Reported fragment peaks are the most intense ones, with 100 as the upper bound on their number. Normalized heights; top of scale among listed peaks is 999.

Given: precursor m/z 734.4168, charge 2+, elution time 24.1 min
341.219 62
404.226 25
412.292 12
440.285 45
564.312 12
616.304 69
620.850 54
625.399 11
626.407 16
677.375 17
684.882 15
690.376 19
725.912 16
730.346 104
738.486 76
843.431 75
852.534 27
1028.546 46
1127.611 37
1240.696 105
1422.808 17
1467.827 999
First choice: VQIVK(+57.02)INPDTQR
Confidence: fairly high, 90%
Alternative assignments: none close
Mass error: -1.0 ppm
Bonds covered: 8 of 11
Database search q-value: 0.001
Source protein: 30S ribosomal protein S1 (CCNA_03702, A0A0H3CCW5)
Position in protein: 253-264
Protein's organism: Caulobacter vibrioides
Observed mass: 1466.819 Da
Fragment ions: 341.219 b3+, 404.226 y3+, 412.292 a4+, 440.285 b4+, 564.312 y9++, 616.304 y5+, 620.850 y10++, 625.399 b5+, 684.882 y11++, 725.912 precursor-NH3++, 730.346 y6+, 738.486 b6+, 843.431 y7+, 852.534 b7+, 1028.546 y8+, 1127.611 y9+, 1240.696 y10+, 1467.827 precursor+

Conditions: Taxon: Caulobacter vibrioides NA1000. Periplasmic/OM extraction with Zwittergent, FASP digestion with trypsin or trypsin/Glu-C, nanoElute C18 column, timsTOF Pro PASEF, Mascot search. Recorded for this sample: strain: NA1000; medium: PYE. The digest was prepared with trypsin. Acquisition was done on timsTOF Pro.